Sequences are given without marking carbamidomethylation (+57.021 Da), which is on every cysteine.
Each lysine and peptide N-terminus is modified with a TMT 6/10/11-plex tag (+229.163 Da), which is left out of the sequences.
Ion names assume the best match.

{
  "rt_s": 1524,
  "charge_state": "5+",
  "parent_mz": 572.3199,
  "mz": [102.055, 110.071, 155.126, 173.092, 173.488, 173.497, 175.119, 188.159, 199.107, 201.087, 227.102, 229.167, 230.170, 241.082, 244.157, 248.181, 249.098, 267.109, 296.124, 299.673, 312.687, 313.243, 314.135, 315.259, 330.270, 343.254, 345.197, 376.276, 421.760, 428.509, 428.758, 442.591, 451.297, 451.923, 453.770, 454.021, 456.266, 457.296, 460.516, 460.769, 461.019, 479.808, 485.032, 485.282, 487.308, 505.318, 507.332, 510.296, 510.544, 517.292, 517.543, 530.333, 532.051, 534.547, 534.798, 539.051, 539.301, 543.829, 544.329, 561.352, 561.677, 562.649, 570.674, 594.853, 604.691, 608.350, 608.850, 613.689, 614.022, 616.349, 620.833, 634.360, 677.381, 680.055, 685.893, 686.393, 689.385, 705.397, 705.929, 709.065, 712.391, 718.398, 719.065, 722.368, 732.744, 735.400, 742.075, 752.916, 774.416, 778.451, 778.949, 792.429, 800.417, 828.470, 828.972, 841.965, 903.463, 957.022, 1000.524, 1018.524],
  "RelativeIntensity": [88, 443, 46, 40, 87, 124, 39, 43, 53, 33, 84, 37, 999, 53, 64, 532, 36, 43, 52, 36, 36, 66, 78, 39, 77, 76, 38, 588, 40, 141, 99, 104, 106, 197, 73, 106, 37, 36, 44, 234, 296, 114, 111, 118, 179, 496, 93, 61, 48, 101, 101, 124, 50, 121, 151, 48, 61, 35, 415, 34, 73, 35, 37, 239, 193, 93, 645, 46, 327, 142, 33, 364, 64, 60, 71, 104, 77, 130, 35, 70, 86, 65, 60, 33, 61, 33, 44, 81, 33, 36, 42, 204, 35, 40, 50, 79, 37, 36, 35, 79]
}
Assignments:
376.28 y1 +K
505.32 y2 +E
634.36 y3 +E
705.40 y4 +A
792.43 y5 +S
1018.52 y7 +PE
752.92 y9²⁺ +KE
343.25 b1 +I
457.30 b2 +N
544.33 b3 +S
451.30 b4²⁺ +K
479.81 b5²⁺ +G
608.85 b7²⁺ +EE
677.38 b8²⁺ +H
451.92 b8³⁺
614.02 b10³⁺ +KE
689.39 b12³⁺ +PE
718.40 b13³⁺ +S
742.08 b14³⁺ +A
487.31 y2-H2O
244.16 y2-H2O²⁺
616.35 y3-H2O
774.42 y5-H2O
903.46 y6-H2O
315.26 a1
173.09 internal AE-CO
199.11 internal EP-CO
201.09 internal AE
227.10 internal EP
249.10 internal EH-H2O
267.11 internal EH
296.12 internal PES-H2O
314.14 internal PES
102.06 imm. E
110.07 imm. H
230.17 whole tag
Top hit: INSKGEEHKEPESAEEK
Certainty: high
Modified residues: only the fixed ones
Formula: C112[13C]16H209N27[15N]4O41
Calculated mass: 2856.5640 Da
Precursor error: -0.3 ppm
Cleavages seen: 13 of 16
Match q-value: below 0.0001
Neutral mass: 2856.563 Da
Order taken from the database: K9-E10, P11-E12

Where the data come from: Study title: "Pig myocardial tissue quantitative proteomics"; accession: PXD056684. This sample is of Sus scrofa domesticus origin. Protease for the digest: trypsin. Instrument = Orbitrap Fusion; fragmentation = HCD.